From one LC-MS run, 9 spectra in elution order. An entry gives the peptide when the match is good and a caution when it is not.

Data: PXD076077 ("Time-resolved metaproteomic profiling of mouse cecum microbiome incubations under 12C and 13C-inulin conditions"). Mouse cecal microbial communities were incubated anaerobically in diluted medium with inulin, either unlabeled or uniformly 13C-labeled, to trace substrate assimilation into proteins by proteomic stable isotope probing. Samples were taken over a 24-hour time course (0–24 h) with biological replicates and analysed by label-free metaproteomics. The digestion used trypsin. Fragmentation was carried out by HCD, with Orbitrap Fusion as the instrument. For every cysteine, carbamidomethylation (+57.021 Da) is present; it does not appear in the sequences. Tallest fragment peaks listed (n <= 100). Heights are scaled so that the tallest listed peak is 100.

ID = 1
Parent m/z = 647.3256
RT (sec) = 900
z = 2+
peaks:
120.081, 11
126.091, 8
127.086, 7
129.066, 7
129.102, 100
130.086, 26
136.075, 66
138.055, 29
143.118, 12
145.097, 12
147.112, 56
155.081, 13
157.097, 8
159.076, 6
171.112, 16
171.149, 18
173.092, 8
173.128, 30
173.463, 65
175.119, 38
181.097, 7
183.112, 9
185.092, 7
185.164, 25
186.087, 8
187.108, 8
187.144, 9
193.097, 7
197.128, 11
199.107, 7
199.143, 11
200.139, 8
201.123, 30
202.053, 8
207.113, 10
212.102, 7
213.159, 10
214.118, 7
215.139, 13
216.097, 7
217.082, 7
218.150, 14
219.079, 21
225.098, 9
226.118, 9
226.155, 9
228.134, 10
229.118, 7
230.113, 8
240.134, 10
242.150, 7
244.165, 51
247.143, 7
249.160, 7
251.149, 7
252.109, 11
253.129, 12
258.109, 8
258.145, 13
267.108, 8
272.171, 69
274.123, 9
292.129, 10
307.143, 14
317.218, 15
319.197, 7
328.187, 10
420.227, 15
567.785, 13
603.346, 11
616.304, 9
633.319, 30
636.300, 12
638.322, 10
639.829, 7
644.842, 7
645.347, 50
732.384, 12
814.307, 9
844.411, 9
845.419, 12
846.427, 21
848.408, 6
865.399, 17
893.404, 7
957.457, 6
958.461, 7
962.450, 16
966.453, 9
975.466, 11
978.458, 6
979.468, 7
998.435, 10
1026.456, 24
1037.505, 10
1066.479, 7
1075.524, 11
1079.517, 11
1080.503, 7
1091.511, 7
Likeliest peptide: unidentified

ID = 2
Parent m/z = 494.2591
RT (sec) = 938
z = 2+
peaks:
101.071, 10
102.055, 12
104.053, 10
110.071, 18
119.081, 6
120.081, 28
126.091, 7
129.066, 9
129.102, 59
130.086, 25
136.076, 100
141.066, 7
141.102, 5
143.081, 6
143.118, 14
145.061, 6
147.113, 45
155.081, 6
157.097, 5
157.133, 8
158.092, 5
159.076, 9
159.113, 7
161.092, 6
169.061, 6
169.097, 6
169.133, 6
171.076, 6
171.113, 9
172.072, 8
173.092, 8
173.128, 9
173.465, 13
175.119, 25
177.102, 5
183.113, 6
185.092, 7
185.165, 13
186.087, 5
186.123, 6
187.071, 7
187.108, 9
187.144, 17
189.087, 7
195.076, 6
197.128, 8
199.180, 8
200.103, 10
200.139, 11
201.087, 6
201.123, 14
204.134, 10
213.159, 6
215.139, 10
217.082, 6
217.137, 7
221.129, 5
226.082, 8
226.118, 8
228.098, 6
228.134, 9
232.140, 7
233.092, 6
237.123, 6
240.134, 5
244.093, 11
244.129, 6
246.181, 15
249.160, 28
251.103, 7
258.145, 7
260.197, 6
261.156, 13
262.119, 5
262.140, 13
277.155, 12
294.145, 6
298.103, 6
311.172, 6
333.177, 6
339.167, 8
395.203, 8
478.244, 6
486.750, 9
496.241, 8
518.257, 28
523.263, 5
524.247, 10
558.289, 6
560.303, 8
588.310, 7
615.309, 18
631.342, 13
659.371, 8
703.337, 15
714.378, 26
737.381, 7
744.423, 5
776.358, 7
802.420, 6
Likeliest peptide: ENLIGQEGK
How sure: 45%
Other candidates: ENLLGQEGK, probability 45%
These differ only by I and L, which have the same mass.
Ion assignments for the first candidate: 147.113 (y1) | 204.134 (y2) | 333.177 (y3) | 518.257 (y5) | 631.342 (y6) | 744.423 (y7) | 244.093 (b2) | 129.102 (y1-H2O) | 130.086 (y1-NH3) | 186.123 (y2-H2O) | 187.108 (y2-NH3) | 226.082 (b2-H2O) | 339.167 (b3-H2O) | 102.055 (a1) | 101.071 (Q immonium)

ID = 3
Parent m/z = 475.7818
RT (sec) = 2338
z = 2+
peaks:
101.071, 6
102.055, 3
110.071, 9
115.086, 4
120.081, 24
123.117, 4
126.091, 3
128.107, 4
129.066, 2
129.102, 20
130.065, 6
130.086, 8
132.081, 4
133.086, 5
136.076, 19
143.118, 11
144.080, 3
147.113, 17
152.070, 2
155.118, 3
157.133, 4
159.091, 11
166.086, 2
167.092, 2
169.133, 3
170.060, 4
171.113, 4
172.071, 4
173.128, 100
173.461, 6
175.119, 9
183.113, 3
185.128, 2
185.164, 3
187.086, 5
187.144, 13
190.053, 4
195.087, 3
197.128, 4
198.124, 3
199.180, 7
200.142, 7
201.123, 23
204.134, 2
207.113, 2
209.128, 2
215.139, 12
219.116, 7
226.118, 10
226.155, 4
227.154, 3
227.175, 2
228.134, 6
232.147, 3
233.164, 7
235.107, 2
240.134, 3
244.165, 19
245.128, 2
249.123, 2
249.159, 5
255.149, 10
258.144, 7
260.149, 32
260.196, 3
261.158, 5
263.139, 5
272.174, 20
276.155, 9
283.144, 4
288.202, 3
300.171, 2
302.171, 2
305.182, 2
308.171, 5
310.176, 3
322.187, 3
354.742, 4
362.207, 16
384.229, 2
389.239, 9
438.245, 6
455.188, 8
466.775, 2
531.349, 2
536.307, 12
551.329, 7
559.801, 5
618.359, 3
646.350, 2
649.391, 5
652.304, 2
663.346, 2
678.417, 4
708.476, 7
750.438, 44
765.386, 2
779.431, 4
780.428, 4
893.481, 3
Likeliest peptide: LSTLFLEK
How sure: 90%
Other candidates: nothing close
Chemical formula: C45H75N9O13
Error: +0.6 ppm
Share of listed intensity explained: 46%
Ion assignments: 147.113 (y1) | 276.155 (y2) | 389.239 (y3) | 536.307 (y4) | 649.391 (y5) | 750.438 (y6) | 201.123 (b2) | 302.171 (b3) | 129.102 (y1-H2O) | 130.086 (y1-NH3) | 258.144 (y2-H2O) | 183.113 (b2-H2O) | 173.128 (a2) | 466.775 (p-H2O^2) | 187.144 (internal TL-CO) | 197.128 (internal TL-H2O) | 215.139 (internal TL) | 233.164 (internal LF-CO) | 261.158 (internal LF) | 362.207 (internal TLF) | 102.055 (E immonium) | 120.081 (F immonium)

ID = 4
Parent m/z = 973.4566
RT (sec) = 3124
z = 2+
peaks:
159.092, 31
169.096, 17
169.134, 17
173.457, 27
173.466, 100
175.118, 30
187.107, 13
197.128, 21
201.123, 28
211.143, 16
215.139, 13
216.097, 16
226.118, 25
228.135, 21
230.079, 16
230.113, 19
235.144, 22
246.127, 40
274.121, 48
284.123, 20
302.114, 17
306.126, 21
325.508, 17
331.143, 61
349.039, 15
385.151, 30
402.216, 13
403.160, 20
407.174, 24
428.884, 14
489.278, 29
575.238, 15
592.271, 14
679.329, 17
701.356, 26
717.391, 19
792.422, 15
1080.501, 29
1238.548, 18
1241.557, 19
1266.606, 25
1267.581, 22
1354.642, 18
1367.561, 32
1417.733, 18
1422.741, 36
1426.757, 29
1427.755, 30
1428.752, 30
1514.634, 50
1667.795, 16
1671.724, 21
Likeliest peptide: no peptide assigned

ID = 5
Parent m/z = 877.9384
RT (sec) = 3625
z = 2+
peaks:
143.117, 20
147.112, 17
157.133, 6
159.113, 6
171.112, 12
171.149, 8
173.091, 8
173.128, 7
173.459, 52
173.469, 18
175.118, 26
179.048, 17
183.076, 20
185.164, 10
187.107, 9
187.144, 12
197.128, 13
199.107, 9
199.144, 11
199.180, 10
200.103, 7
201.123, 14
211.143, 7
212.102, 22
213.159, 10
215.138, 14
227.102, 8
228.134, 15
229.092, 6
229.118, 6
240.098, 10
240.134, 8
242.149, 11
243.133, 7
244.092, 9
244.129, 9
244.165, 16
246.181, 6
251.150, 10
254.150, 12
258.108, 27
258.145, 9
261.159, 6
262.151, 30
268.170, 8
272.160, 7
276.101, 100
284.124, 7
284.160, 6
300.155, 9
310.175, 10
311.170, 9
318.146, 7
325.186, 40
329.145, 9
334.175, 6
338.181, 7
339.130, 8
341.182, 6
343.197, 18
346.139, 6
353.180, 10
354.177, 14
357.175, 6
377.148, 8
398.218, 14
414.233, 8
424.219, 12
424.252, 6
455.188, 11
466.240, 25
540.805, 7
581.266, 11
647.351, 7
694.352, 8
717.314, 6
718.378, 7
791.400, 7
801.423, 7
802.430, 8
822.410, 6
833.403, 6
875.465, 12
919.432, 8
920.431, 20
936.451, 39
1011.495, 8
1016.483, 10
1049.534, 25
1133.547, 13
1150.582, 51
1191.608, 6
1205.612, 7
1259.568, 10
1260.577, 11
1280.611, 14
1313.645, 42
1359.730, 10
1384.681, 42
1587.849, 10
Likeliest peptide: not identified

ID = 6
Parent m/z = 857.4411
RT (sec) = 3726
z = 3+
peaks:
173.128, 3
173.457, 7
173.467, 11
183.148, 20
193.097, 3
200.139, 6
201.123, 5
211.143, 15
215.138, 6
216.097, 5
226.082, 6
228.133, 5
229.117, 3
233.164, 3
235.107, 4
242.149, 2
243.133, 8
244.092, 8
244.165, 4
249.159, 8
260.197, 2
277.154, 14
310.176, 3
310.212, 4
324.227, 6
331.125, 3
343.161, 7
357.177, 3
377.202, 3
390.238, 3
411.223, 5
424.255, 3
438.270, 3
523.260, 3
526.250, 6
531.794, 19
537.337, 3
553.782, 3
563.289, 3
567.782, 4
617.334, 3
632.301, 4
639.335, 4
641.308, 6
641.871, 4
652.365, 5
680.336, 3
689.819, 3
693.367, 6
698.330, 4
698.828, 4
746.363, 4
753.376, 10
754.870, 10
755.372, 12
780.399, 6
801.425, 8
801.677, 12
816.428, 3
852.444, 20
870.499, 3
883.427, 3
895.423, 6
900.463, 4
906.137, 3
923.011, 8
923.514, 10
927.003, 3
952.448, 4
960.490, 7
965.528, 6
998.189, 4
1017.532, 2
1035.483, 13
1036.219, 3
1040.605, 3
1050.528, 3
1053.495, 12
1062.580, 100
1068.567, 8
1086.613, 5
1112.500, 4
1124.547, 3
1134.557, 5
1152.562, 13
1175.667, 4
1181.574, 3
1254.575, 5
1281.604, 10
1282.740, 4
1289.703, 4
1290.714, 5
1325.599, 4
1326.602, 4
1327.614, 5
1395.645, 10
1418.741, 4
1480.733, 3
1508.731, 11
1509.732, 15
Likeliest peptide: unassigned

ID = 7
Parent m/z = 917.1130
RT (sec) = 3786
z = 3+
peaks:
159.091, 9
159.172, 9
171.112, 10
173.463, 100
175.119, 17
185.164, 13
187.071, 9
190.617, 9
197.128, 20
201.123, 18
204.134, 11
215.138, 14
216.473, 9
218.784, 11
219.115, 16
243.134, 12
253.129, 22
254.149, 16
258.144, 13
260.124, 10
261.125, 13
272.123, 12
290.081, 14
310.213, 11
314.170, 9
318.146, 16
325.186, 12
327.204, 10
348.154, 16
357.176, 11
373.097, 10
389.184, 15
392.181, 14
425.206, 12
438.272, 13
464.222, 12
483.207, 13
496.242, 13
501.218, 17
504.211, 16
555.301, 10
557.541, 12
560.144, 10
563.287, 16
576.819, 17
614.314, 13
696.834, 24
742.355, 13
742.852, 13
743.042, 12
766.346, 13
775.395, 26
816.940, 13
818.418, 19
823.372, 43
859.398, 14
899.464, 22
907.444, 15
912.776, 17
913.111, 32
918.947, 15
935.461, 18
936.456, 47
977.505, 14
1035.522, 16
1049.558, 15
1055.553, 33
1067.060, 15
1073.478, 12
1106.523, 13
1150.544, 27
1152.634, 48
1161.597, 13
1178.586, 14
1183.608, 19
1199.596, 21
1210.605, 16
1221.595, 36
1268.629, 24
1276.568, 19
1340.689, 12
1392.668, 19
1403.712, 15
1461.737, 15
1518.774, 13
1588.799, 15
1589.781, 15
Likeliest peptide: unassigned

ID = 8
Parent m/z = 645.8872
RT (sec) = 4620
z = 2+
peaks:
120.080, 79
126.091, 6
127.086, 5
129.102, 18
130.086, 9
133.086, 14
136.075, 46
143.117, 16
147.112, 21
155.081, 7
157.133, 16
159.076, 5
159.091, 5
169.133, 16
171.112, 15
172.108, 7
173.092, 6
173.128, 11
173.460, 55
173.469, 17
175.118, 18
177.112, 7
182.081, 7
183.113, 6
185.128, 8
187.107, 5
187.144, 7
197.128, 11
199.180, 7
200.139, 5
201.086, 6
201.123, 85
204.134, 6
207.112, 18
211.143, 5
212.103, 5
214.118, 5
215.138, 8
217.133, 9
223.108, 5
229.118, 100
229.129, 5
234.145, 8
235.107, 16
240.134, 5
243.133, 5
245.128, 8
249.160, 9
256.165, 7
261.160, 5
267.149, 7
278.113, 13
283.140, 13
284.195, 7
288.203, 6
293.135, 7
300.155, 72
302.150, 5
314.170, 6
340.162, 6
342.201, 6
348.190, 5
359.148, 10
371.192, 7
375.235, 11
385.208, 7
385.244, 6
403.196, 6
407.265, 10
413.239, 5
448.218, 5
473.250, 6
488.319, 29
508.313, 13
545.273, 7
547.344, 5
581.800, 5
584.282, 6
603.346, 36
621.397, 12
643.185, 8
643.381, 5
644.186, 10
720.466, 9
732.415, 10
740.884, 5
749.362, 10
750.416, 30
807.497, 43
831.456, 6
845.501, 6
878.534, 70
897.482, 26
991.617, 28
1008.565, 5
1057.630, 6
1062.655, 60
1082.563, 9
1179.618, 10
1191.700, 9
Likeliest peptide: LEGAFSILLISK
How sure: 50%
Other candidates: nothing close
Ion assignments: 147.112 (y1) | 234.145 (y2) | 991.617 (y9) | 243.133 (b2) | 300.155 (b3) | 371.192 (b4) | 831.456 (b8) | 1057.630 (b10) | 129.102 (y1-H2O) | 130.086 (y1-NH3) | 215.138 (a2) | 120.080 (F immonium)

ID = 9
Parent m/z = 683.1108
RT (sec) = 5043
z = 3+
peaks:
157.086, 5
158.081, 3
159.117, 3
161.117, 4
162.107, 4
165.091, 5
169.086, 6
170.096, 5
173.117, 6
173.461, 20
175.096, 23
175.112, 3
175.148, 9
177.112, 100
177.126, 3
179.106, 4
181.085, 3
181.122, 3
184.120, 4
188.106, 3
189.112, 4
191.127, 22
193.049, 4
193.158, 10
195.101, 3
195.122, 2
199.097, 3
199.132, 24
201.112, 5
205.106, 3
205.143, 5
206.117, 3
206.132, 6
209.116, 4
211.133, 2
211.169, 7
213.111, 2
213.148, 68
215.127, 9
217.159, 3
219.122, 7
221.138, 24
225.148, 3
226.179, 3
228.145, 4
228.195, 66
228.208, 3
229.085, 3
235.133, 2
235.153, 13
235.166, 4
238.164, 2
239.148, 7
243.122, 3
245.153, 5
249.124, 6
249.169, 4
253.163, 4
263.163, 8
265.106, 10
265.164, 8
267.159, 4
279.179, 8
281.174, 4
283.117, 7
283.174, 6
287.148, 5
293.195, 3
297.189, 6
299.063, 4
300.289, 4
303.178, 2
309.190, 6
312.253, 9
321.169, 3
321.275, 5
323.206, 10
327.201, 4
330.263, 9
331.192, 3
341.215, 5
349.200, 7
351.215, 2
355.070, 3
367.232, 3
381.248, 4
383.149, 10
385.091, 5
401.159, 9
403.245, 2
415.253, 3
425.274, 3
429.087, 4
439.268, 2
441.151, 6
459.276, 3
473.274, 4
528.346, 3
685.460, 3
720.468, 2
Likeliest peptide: no reliable match